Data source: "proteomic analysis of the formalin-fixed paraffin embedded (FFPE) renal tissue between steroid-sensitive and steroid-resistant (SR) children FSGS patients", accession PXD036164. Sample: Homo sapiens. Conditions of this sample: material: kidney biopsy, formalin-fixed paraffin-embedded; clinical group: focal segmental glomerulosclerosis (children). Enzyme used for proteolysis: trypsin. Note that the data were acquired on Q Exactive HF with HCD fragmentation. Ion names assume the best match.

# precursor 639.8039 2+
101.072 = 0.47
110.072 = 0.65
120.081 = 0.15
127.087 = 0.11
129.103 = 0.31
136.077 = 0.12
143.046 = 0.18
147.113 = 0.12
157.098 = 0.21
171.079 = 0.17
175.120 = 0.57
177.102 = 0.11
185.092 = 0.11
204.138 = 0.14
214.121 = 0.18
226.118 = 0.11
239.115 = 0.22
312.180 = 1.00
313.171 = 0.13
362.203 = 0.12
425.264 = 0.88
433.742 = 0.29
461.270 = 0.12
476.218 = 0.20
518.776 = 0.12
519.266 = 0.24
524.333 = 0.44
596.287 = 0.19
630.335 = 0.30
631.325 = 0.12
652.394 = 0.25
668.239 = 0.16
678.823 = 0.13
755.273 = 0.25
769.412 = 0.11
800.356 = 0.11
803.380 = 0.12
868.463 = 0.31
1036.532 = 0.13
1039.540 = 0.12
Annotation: 175.120 y1 +R; 312.180 y2 +H; 425.264 y3 +I; 524.333 y4 +V; 652.394 y5 +Q; 803.380 y6 +C[+47.9847]; 596.287 y9 2+ +PQY; 185.092 b2 +SP; 476.218 b4 +QY; 755.273 b6 +C[+47.9847]Q; 157.098 a2; 226.118 PQ internal; 668.239 PQYC[+47.9847]Q internal; 101.072 imm(Q); 110.072 imm(H); 136.077 imm(Y)
Matches: {"SPQYC[+47.9847]QVIHR": "90%"}
Molecular formula: C53H83N17O18S | Calculated mass: 1277.5823 Da | Mass error: +8.6 ppm | Share of listed intensity explained: 59% | Backbone bonds with an ion: 8 of 9 | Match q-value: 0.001 | From protein: Methanethiol oxidase (SELENBP1, Q13228) | Protein's organism: Homo sapiens